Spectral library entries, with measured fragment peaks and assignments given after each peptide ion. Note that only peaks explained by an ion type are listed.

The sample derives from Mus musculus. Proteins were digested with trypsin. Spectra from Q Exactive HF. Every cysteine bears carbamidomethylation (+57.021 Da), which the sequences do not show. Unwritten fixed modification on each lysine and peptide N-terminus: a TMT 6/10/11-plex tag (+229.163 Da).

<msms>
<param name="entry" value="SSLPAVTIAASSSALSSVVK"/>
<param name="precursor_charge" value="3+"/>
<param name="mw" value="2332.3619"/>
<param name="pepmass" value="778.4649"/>
<mass_to_charge>157.134 159.077 183.113 185.129 187.145 201.124 215.140 230.114 230.171 286.177 369.214 376.276 404.235 475.345 489.323 499.309 517.320 574.414 657.415 661.446 685.410 748.478 756.482 784.479 861.563 867.515 885.526 932.601 980.598 998.610 1019.638 1069.647 1140.676</mass_to_charge>
<y>5 5 8 7 7 7 10 4 69 9 5 77 12 100 9 5 68 23 6 37 72 46 5 59 22 73 74 11 6 11 6 13 4</y>
<assignment>"int IA-CO" "int AS" "int SL-H2O" "int IA" "int TI-CO" "int SL" "int TI" "int AAS" "cleaved tag" "int TIA" "int SLPA" "y1+" "b2+" "y2+" "a3+" "b3-H2O+" "b3+" "y3+" "a5+" "y4+" "b5+" "y5+" "a6+" "b6+" "y6+" "b7-H2O+" "b7+" "y7+" "b8-H2O+" "b8+" "y8+" "b9+" "b10+"</assignment>
</msms>
Estimated confidence: firm

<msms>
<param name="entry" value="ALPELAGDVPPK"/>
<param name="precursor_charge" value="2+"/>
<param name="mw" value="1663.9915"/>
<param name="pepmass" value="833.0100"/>
<mass_to_charge>102.056 183.149 197.129 211.144 227.103 230.171 273.213 301.208 340.187 376.276 386.297 414.292 473.329 570.383 583.273 640.389 669.451 725.477 753.473 824.512 996.558 1095.625</mass_to_charge>
<y>8 5 3 5 11 100 20 56 12 72 15 38 27 56 7 19 11 4 8 4 26 4</y>
<assignment>"imm. E" "int LP-CO" "int VP" "int LP" "int PE" "cleaved tag" "a1+" "b1+" "int LPE" "y1+" "a2+" "b2+" "y2+" "y3+" "int PELAGD" "b4+" "y4+" "a5+" "b5+" "b6+" "b8+" "b9+"</assignment>
</msms>
Estimated confidence: firm

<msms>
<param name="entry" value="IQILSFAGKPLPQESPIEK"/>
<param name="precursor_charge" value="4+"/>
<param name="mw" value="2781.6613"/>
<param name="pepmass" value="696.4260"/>
<mass_to_charge>101.072 120.081 157.097 183.150 185.092 198.124 211.145 226.119 230.171 258.110 315.260 343.255 355.161 358.232 376.276 415.287 442.194 471.314 486.326 487.307 505.319 556.403 584.398 618.404 625.427 633.395 708.955 715.457 757.480 766.504 784.516 802.489 814.023 913.572 926.578 1002.622 1059.647</mass_to_charge>
<y>5 40 5 44 5 8 14 32 100 4 12 28 18 18 47 12 8 53 13 10 80 11 40 39 7 5 59 67 6 19 20 17 20 4 4 9 5</y>
<assignment>"imm. Q" "imm. F" "int SP-CO" "int PL-CO" "int SP" "int PQ-CO" "int PL" "int PQ" "cleaved tag" "int QE" "a1+" "b1+" "int PQE" "y4++" "y1+" "int GK" "int PQES" "b2+" "int AGK" "y2-H2O+" "y2+" "a3+" "b3+" "y3+" "int GKPL" "int FAGK" "b9++" "y4+" "b10++" "b5-H2O+" "b5+" "y5+" "b11++" "b6-H2O+" "b13++" "b7+" "b8+"</assignment>
</msms>
Estimated confidence: firm

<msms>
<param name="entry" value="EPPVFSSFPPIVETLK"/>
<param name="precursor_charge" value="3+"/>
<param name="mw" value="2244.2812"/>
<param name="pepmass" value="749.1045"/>
<mass_to_charge>102.056 120.081 167.118 183.149 195.113 211.144 217.097 230.170 235.108 294.182 308.197 310.213 331.218 359.213 376.276 407.265 441.250 456.266 489.360 528.282 536.310 563.359 590.408 624.392 652.388 701.441 719.452 799.456 818.520 868.477 886.489 931.603 945.525 955.511 973.520 1028.658 1125.711</mass_to_charge>
<y>6 100 6 31 13 25 6 67 6 9 15 6 13 38 67 11 8 25 24 6 5 21 30 13 54 8 36 12 35 7 11 10 6 14 16 16 12</y>
<assignment>"imm. E" "imm. F" "int PP-CO" "int PI-CO" "int PP" "int PI" "int FS-H2O" "cleaved tag" "int FS" "int PPV" "int PPI" "int PIV" "a1+" "b1+" "y1+" "int PPIV" "int PPVF" "b2+" "y2+" "int PPVFS" "int PPIVE" "y8++" "y3+" "a4+" "b4+" "y4-H2O+" "y4+" "b5+" "y5+" "b6-H2O+" "b6+" "y6+" "a7+" "b7-H2O+" "b7+" "y7+" "y8+"</assignment>
</msms>
Estimated confidence: firm

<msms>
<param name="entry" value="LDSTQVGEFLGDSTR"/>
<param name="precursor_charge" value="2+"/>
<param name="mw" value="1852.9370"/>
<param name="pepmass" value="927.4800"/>
<mass_to_charge>101.072 102.056 112.088 120.081 158.093 175.119 230.171 276.167 315.259 343.255 363.199 458.282 545.315 646.362 746.427 774.421 795.400 873.492 930.519 981.467 1059.556 1396.674</mass_to_charge>
<y>9 8 4 15 9 29 100 4 10 11 30 20 4 5 5 13 5 6 4 4 7 6</y>
<assignment>"imm. Q" "imm. E" "imm. R-NH3" "imm. F" "y1-NH3+" "y1+" "cleaved tag" "y2+" "a1+" "b1+" "y3+" "b2+" "b3+" "b4+" "a5+" "b5+" "y7+" "b6+" "b7+" "y9+" "b8+" "y13+"</assignment>
</msms>
Estimated confidence: firm